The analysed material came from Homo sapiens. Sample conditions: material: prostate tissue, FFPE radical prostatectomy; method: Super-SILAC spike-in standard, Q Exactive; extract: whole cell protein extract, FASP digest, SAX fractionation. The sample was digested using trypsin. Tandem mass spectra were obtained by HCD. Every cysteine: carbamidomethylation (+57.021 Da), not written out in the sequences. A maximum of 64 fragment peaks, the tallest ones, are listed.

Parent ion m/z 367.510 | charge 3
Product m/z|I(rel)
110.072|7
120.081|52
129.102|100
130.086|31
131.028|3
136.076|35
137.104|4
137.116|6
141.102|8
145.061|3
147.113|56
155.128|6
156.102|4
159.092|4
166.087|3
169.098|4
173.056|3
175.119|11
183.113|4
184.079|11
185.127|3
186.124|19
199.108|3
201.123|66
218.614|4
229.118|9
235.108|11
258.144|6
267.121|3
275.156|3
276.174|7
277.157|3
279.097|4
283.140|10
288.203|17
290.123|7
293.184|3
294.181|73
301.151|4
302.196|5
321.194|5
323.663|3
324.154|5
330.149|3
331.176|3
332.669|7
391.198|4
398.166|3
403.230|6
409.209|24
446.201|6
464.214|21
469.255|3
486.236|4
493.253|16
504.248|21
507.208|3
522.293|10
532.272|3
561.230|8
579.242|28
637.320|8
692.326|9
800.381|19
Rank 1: not identified